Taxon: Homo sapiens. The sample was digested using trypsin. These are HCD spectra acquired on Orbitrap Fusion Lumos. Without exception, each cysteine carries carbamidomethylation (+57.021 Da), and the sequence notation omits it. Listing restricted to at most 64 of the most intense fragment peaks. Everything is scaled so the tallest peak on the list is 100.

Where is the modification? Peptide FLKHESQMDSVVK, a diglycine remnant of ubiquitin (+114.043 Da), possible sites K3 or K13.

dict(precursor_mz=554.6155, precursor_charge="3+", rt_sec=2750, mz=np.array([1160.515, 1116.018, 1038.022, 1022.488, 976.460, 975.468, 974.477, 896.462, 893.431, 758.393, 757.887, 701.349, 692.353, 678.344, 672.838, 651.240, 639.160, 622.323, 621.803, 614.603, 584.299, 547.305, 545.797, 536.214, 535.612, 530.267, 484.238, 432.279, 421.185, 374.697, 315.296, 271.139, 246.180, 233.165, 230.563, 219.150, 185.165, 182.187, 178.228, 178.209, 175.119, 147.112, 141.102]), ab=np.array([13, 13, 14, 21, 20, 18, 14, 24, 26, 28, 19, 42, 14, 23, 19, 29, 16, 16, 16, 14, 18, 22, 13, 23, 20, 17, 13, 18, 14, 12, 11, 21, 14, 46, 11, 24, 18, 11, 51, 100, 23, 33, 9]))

Checked against y(1) at 147.112, y(6) at 678.344 and y(8) at 893.431: K3 fits, no fit for K13. Assigned site K3: FLK[GG]HESQMDSVVK.

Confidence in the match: 99%
Matched peaks: 147.112 is y(1) | 233.165 is a(2) | 246.180 is y(2) | 432.279 is y(4) | 484.238 is b(7)-17^2+ | 547.305 is y(5) | 678.344 is y(6) | 701.349 is y(11)^2+ | 757.887 is y(12)^2+ | 758.393 is y(12)^2+ iso1 | 893.431 is y(8) | 1022.488 is y(9)